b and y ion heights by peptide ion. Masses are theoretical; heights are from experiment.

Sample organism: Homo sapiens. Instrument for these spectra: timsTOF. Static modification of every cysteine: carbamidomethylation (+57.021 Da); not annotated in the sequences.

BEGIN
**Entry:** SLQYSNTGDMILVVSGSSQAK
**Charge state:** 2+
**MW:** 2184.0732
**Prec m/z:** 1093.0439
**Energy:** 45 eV
质荷比;相对强度;归属
329.182;36;b3
346.208;62;y3
492.245;55;b4
579.277;55;b5
664.326;41;y7
693.320;100;b6
763.394;26;y8
794.368;38;b7
862.463;35;y9
975.547;52;y10
1210.541;55;b11
1219.672;38;y12
1323.625;30;b12
1422.693;50;b13
1492.768;36;y15
1606.811;44;y16
END

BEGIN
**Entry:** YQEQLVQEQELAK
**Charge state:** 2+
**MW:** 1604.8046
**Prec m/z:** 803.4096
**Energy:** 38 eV
质荷比;相对强度;归属
292.129;93;b2
331.234;31;y3
421.172;100;b3
460.277;25;y4
549.230;24;b4
588.335;25;y5
662.314;18;b5
717.378;40;y6
761.383;53;b6
845.436;52;y7
944.505;59;y8
1057.589;19;y9
1146.543;25;b9
1185.647;28;y10
1314.690;41;y11
END

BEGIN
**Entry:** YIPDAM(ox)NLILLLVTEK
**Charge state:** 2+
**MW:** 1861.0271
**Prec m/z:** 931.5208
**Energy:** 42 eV
质荷比;相对强度;归属
277.155;79;b2
377.203;49;y3
476.271;100;y4
702.440;29;y6
815.524;56;y7
821.350;53;b7
928.608;52;y8
934.434;47;b8
1041.692;35;y9
1047.518;70;b9
1155.735;30;y10
1160.602;84;b10
1585.887;34;y14
1586.886;36;b14
END

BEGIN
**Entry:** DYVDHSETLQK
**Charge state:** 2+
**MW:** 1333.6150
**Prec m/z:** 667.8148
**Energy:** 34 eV
质荷比;相对强度;归属
279.098;46;b2
378.166;38;b3
388.255;100;y3
489.303;43;y4
618.346;32;y5
630.252;46;b5
705.378;31;y6
717.284;28;b6
842.437;31;y7
846.326;15;b7
947.374;30;b8
957.464;32;y8
1056.532;15;y9
1060.458;20;b9
1188.517;27;b10
END

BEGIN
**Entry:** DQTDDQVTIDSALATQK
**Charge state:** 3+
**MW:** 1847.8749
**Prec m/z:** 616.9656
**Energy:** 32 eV
质荷比;相对强度;归属
376.219;52;y3
447.256;79;y4
460.167;43;b4
560.340;79;y5
575.194;47;b5
631.377;48;y6
703.253;100;b6
718.409;40;y7
802.321;32;b7
803.402;36;y15++
833.436;64;y8
903.369;70;b8
946.520;51;y9
1047.568;36;y10
1289.549;24;b12
END

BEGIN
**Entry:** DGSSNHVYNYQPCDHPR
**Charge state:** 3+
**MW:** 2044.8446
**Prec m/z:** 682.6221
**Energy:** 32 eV
质荷比;相对强度;归属
272.172;45;y2
391.174;62;y6++
409.231;51;y3
487.702;68;b9++
536.735;38;y8++
569.233;99;b10++
598.222;23;b6
681.789;46;b12++
684.288;25;y5
697.290;97;b7
781.341;100;y6
860.353;26;b8
887.847;93;b15++
909.400;86;y7
974.396;32;b9
1137.460;48;b10
1265.518;46;b11
END

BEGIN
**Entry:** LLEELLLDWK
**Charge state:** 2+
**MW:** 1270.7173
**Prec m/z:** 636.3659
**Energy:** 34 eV
质荷比;相对强度;归属
227.175;60;b2
333.192;44;y2
356.218;57;b3
448.219;33;y3
485.261;45;b4
561.303;100;y4
598.345;26;b5
674.387;39;y5
711.429;13;b6
787.471;81;y6
916.514;30;y7
939.540;21;b8
1045.556;88;y8
1158.641;31;y9
END

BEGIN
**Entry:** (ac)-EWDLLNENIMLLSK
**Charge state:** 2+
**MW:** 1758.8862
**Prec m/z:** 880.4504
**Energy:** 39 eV
质荷比;相对强度;归属
234.145;81;y2
347.229;54;y3
358.140;30;b2
460.313;91;y4
473.167;100;b3
586.251;34;b4
591.353;24;y5
699.335;64;b5
704.438;33;y6
818.480;27;y7
947.523;33;y8
1061.566;30;y9
1174.650;25;y10
1287.734;32;y11
1300.588;28;b10
1402.761;28;y12
1413.672;22;b11
END

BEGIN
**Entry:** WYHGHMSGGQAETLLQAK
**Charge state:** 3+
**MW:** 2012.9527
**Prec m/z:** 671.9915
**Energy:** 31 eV
质荷比;相对强度;归属
346.208;30;y3
350.150;25;b2
406.668;57;b6++
437.256;23;y8++
450.185;22;b7++
459.293;67;y4
478.695;53;b8++
487.209;16;b3
501.285;54;y9++
507.206;74;b9++
544.230;40;b4
571.235;63;b10++
572.377;33;y5
606.754;100;b11++
667.343;34;y13++
671.275;22;b12++
673.424;84;y6
681.289;30;b5
721.799;63;b13++
735.872;40;y14++
764.383;45;y15++
778.341;21;b14++
802.467;74;y7
812.330;32;b6
832.912;59;y16++
834.883;48;b15++
873.504;41;y8
898.912;41;b16++
899.362;41;b7
914.444;52;y17++
1001.563;36;y9
1013.405;27;b9
1058.584;25;y10
1115.605;30;y11
1141.463;32;b10
1202.638;22;y12
1212.500;20;b11
1333.678;31;y13
END

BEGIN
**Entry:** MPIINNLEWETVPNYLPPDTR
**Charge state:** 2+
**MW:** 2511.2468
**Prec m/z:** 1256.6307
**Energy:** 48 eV
质荷比;相对强度;归属
342.185;49;b3
488.246;40;y4
569.312;32;b5
585.299;100;y5
698.383;14;y6
796.439;19;b7
925.481;35;b8
975.489;18;y8
1072.542;86;y9
1171.611;28;y10
1240.603;28;b10
1440.719;18;b12
1587.780;16;y13
END

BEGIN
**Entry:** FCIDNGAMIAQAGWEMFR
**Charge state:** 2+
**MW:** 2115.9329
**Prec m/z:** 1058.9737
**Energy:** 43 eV
质荷比;相对强度;归属
308.106;68;b2
322.187;72;y2
421.190;48;b3
453.228;35;y3
536.217;37;b4
582.270;82;y4
650.260;49;b5
707.282;79;b6
768.350;59;y5
778.319;49;b7
825.371;100;y6
896.408;56;y7
909.359;38;b8
1022.443;27;b9
1024.467;48;y8
1093.480;50;b10
1095.504;43;y9
1208.588;83;y10
1221.539;41;b11
1292.576;61;b12
1339.629;30;y11
1410.666;33;y12
1467.687;22;y13
1581.730;27;y14
1696.757;28;y15
END

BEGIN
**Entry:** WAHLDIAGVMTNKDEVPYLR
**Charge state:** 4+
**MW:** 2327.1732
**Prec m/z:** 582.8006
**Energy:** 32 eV
质荷比;相对强度;归属
288.203;66;y2
324.197;61;y5++
395.183;61;b3
451.266;79;y3
482.256;53;b9++
508.267;42;b4
548.319;61;y4
567.301;60;y9++
617.825;33;y10++
623.294;39;b5
647.388;24;y5
683.345;93;y11++
719.369;18;b13++
732.879;29;y12++
736.378;58;b6
761.390;33;y13++
776.430;25;y6
776.882;21;b14++
796.909;100;y14++
807.415;33;b7
841.404;21;b15++
864.436;80;b8
890.938;60;b16++
891.457;14;y7
963.505;14;b9
1019.552;19;y8
1094.545;21;b10
1133.595;20;y9
1234.643;18;y10
END

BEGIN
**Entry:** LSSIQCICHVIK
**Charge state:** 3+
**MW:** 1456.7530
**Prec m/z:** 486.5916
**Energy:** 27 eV
质荷比;相对强度;归属
288.155;39;b3
465.238;54;y7++
496.324;46;y4
529.268;100;y8++
529.298;30;b5
585.810;39;y9++
629.326;63;y10++
656.355;52;y5
672.842;92;y11++
769.439;31;y6
802.413;27;b7
929.470;52;y7
1057.528;37;y8
END